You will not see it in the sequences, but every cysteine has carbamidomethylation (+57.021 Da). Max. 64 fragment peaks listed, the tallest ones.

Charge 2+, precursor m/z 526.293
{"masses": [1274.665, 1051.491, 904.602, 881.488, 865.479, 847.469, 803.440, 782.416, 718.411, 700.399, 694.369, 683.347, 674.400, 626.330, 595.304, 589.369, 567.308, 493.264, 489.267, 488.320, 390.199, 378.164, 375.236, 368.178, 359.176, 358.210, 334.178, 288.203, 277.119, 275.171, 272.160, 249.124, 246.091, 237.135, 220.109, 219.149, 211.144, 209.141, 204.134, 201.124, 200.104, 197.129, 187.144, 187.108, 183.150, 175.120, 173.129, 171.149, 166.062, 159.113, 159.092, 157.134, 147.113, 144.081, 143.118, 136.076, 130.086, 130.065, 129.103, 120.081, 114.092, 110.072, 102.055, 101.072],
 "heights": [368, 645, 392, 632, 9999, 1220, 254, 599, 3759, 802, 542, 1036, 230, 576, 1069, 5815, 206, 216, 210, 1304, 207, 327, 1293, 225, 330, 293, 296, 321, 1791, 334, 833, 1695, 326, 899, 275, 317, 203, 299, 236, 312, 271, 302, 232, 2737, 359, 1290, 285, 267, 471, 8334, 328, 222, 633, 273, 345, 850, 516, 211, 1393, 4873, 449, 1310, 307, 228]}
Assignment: SVFETLSLR, probability 0.99
Mods: none; Explained intensity: 70%; Protein match: Calcium channel protein, putative (Tb10.70.4750, Q38BV7); Position in protein: 266-274; Measured neutral mass: 1050.571 Da; Stretches of unproven order: S1-V2
Matched peaks: {"y7": 865.479, "a2": 159.113, "y5": 589.369, "immonium F": 120.081, "y6": 718.411, "b2": 187.108, "FE internal": 277.119, "FE-CO internal": 249.124, "y4": 488.320, "y3": 375.236, "y1": 175.120, "y7-H2O": 847.469, "y6-H2O": 700.399, "y2": 288.203, "LS internal": 201.124, "immonium E": 102.055, "b3": 334.178, "y3-NH3": 358.210, "LS-CO internal": 173.129}

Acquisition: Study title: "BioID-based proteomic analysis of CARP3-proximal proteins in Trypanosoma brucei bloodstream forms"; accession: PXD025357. The sample was taken from Trypanosoma brucei. Sample details: material: cells; time: bloodstream form. Peptides were produced with trypsin as the protease. The data come from Q Exactive. Fragment peaks have been charge-reduced to 1+ wherever their charge could be determined.